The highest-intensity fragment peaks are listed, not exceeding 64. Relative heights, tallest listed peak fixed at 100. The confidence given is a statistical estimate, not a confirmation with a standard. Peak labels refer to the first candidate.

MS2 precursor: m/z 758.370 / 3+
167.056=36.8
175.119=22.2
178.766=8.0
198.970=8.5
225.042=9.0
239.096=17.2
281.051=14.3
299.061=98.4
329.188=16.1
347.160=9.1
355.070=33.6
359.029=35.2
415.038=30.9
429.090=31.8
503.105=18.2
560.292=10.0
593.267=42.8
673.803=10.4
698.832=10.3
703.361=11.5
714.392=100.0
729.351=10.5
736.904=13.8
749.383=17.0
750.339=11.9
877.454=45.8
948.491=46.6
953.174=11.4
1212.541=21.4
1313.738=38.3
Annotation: 175.119 = y1, 329.188 = y6^2, 714.392 = y7, 877.454 = y8, 948.491 = y9, 593.267 = b5, 1212.541 = b12, 698.832 = b14^2
Proposed peptide: RYSADPGTGGSYLAYGPGQVTR, 90%
Formula: C99H149N29O33; Share of listed intensity explained: 39%; Bonds covered: 7 of 21; Measured neutral mass: 2272.088 Da

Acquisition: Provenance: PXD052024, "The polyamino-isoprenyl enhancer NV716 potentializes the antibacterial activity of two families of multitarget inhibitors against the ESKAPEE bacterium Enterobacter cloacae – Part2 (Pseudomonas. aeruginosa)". The sample was prepared from Pseudomonas aeruginosa BWHPSA046. Sample conditions: strain: PAO1; material: total cell lysate; extract: streptavidin enrichment of desthiobiotin-clicked proteins. Protease used: trypsin. Acquisition instrument: Q Exactive Plus. The peak lists were processed by MaxQuant, which moves fragments of known charge to their 1+ m/z.